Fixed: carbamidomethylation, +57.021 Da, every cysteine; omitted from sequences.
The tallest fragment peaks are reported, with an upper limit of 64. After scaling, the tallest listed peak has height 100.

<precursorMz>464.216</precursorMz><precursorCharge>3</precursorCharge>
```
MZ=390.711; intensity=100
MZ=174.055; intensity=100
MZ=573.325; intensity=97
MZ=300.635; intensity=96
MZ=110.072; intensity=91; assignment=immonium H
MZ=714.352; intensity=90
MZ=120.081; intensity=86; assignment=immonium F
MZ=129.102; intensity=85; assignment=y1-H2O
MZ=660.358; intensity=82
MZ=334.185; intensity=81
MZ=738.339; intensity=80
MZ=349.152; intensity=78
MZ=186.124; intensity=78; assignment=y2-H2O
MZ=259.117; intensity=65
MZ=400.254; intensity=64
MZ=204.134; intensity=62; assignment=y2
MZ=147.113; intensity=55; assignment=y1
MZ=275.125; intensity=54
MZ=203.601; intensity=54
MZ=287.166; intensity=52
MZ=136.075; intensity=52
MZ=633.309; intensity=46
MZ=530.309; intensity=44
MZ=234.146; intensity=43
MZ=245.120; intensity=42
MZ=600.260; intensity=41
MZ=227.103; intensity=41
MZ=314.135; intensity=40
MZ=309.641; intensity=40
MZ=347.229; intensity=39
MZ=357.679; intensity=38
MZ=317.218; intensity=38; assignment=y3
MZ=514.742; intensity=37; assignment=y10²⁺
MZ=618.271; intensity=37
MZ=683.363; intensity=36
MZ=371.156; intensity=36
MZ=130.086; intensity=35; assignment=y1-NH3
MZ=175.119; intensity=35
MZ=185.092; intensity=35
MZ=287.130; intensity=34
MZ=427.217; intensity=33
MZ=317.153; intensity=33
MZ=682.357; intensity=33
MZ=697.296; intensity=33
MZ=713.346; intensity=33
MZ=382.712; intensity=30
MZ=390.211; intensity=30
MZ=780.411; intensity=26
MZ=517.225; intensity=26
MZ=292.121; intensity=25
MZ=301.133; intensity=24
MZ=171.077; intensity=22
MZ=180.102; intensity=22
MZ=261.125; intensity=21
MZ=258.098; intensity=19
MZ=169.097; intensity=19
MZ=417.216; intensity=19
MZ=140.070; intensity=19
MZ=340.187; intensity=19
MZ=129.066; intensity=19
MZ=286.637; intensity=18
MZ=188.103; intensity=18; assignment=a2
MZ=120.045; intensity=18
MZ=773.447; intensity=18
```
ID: NTFGNSHSNDIGK
Estimated probability: 90%
Intensity explained: 20%
Backbone bonds with an ion: 4 of 12
Observed mass: 1389.626 Da
Order not shown by the fragments: N1-F3, G4-D10
Probably co-isolated: HHNQTLSPEISK/3 at m/z 464.24, with 234.146 y2 | 275.125 b2 | 347.229 y3 | 517.225 b4 | 573.325 y5 | 618.271 b5 | 660.358 y6

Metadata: The digesting enzyme was trypsin. Fragmentation was done with HCD.